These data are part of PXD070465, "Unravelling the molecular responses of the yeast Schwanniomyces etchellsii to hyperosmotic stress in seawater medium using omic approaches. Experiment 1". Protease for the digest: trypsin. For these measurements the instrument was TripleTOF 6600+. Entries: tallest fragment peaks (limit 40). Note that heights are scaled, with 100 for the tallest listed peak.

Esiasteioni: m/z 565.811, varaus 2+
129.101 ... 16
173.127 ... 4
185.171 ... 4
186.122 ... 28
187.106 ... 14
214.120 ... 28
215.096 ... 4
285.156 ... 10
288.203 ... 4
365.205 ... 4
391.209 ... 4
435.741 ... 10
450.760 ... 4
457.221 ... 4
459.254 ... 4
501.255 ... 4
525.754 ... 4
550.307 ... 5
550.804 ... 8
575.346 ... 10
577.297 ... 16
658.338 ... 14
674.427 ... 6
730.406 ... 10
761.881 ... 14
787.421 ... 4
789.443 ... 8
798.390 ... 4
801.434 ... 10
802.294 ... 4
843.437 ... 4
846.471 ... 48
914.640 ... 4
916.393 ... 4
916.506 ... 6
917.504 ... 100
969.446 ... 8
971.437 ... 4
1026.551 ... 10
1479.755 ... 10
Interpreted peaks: {"y2 +IR": 288.203, "y5 +SSL": 575.346, "y6 +V": 674.427, "y7 +D": 789.443, "y8 +G": 846.471, "y9 +A": 917.504, "y9 2+": 459.254, "b2 +NV": 214.120, "b3 +A": 285.156, "b9": 843.437, "a2": 186.122, "int. VS": 187.106}
Ranking:
  NVAGDVSSLIR, secure, 99%
Modifications: none
Calculated monoisotopic mass: 1129.6091 Da
Share of listed intensity explained: 57%
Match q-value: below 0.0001
Measured neutral mass: 1129.607 Da
Order not shown by the fragments: N1-V2, S7-L9, I10-R11